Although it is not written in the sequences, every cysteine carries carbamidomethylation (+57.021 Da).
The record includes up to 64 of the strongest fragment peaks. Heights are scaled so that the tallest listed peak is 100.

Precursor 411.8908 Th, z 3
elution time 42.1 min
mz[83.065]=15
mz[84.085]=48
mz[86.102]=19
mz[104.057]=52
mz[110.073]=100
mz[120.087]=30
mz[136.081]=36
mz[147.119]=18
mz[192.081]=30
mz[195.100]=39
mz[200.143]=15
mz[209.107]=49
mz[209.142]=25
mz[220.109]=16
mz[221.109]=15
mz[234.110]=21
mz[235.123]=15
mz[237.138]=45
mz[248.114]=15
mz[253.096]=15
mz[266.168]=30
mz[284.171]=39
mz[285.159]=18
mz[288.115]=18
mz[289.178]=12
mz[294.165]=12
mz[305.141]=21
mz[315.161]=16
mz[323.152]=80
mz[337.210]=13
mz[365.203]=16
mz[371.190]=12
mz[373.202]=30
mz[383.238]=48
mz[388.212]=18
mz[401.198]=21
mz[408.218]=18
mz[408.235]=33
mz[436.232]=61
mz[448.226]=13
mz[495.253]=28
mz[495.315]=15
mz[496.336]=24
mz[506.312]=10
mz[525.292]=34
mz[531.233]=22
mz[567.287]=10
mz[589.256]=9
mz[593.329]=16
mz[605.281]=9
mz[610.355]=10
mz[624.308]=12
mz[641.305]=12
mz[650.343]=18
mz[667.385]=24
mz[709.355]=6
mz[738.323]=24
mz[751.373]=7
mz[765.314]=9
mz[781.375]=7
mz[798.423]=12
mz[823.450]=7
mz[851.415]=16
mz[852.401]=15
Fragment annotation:
| m/z | ion |
|---|---|
| 284.17 | y2 +HK |
| 383.24 | y3 +V |
| 667.39 | y6 +GNI |
| 798.42 | y7 +M |
| 209.11 | b2 +AH |
| 323.15 | b4 +GG |
| 436.23 | b5 +I |
| 738.32 | b8 +MGN |
| 851.42 | b9 +I |
| 248.11 | b3-H2O |
| 305.14 | b4-H2O |
| 408.24 | a5 |
| 110.07 | imm(H) |
ID: AHGGIMGNIVHK
Reliability: very strong, 99%
Also possible: none found
Chemical formula: C53H88N18O14S | Calculated mass: 1232.6448 Da | Bond coverage: 7 of 11 | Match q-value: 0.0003 | Measured neutral mass: 1232.651 Da

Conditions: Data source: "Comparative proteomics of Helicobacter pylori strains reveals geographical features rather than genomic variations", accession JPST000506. Conditions of this sample: organism: Helicobacter pylori. Proteins were proteolysed with trypsin.